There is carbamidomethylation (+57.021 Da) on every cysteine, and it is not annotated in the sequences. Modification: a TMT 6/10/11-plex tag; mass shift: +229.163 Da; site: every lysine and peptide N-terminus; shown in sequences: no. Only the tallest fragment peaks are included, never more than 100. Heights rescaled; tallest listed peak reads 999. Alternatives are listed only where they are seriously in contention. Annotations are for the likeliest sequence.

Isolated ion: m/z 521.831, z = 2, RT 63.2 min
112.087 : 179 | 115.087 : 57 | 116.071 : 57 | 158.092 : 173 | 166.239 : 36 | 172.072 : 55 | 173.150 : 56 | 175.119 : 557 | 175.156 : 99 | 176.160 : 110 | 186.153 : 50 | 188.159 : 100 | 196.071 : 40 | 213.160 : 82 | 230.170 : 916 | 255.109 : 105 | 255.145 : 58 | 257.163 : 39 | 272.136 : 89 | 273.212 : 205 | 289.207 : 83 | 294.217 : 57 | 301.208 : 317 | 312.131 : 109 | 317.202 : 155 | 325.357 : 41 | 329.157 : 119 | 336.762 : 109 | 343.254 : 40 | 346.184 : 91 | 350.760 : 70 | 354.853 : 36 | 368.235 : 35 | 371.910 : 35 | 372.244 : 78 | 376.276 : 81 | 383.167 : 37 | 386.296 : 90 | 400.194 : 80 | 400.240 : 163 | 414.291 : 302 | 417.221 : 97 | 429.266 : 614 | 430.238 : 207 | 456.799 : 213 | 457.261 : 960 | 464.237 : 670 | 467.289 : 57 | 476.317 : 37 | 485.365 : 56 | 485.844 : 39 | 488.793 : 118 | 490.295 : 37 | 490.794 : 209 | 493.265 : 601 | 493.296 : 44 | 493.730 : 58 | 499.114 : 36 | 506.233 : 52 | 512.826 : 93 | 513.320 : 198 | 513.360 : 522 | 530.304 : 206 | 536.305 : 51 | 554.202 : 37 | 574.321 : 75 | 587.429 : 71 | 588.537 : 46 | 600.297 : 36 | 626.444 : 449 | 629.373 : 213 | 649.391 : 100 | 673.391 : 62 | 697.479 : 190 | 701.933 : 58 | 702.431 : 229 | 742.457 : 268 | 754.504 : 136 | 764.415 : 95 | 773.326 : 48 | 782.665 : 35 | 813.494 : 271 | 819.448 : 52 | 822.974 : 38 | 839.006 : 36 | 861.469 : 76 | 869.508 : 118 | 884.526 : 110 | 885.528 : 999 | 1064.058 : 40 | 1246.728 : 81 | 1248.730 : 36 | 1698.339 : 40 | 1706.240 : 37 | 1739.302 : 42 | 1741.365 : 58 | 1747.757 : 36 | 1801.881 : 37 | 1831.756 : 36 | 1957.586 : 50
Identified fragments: 175.119 y1; 346.184 y3; 417.221 y4; 530.304 y5; 629.373 y6; 742.457 y7; 301.208 b1; 414.291 b2; 513.360 b3; 626.444 b4; 697.479 b5; 754.504 b6; 158.092 y1-NH3; 272.136 y2-NH3; 329.157 y3-NH3; 400.194 y4-NH3; 273.212 a1; 386.296 a2; 485.365 a3; 512.826 precursor-H2O++; 513.320 precursor-NH3++; 112.087 imm. R-NH3; 230.170 cleaved tag
Putative peptide: ALVLAGNR
Confidence in the match: 0.99
Monoisotopic mass: 1041.6498 Da
Protein: DNA recombination-mediator protein A (Synpcc7942_0864, Q31PX5)
Observed mass: 1041.647 Da
Order not shown by the fragments: none

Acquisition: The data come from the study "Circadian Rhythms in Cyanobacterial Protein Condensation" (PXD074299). The origin of the sample is Synechococcus elongatus PCC 7942 = FACHB-805. Conditions of this sample: strain: PCC 7942; time: dusk; extract: insoluble pellet fraction. The peptides result from digestion with trypsin. Acquired on Orbitrap Fusion Lumos with HCD.